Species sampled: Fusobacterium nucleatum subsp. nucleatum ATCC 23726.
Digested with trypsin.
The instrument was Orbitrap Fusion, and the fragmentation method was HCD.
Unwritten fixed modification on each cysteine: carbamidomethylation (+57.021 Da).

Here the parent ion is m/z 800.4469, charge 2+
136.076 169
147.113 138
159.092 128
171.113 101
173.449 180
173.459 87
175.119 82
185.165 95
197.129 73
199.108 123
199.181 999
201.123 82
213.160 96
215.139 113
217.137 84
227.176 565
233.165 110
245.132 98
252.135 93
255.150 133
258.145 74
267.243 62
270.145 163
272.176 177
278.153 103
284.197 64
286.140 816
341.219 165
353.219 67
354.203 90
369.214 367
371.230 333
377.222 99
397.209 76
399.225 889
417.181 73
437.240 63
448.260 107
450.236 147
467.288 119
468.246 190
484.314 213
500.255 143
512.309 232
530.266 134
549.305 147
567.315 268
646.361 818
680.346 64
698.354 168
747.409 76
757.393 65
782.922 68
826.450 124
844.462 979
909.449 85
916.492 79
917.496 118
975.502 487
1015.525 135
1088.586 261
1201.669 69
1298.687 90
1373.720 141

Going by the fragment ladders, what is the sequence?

Charge 2+ and m/z 800.4469 put the neutral mass of the precursor at 1598.879 Da.

From the C-terminus, the y series, with water plus one proton (19.018) as its origin:
y1 147.113: +128.095 = K
y2 278.153: +131.040 = M
y3 377.222: +99.069 = V
y4 448.260: +71.038 = A
y5 549.305: +101.045 = T
y6 646.361: +97.056 = P
y7 747.409: +101.048 = T
y8 844.462: +97.053 = P
y9 975.502: +131.040 = M
y10 1088.586: +113.084 = L/I
y11 1201.669: +113.083 = L/I
y13 1373.720: +172.051 = a gap (could be D + G, in either order)
What is left from the last y ion to MH+: 226.17 = possibly L/I + L/I

b series from the N-terminal end, starting value H+ (1.007):
b2 227.176: +226.169 = possibly L/I + L/I
b3 284.197: +57.021 = G
b4 399.225: +115.028 = D
b5 512.309: +113.084 = L/I

Sequence with mass gaps: [226.169]GDLLMPTPTAVMK. L stands for leucine or isoleucine, which have the same mass.

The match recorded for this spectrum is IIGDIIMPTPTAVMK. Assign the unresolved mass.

226.169 = II (calculated 226.168)
Peptide mass: 1598.878 Da (calculated).

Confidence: very high, 99%
Explained peaks:
147.113: y1+ +K
278.153: y2+ +M
377.222: y3+ +V
448.260: y4+ +A
549.305: y5+ +T
646.361: y6+ +P
747.409: y7+ +T
844.462: y8+ +P
975.502: y9+ +M
1088.586: y10+ +I
1201.669: y11+ +I
1373.720: y13+ +GD
227.176: b2+ +II
284.197: b3+ +G
399.225: b4+ +D
512.309: b5+ +I
826.450: y8-H2O+
1298.687: y12-H2O+
199.181: a2+
371.230: a4+
484.314: a5+
171.113: internal IG
199.108: internal PT
217.137: internal IM-CO
245.132: internal IM
252.135: internal PTA-H2O
270.145: internal PTA
286.140: internal IGD
369.214: internal PTAV
397.209: internal PTPT
468.246: internal PTPTA
500.255: internal PTAVM
567.315: internal PTPTAV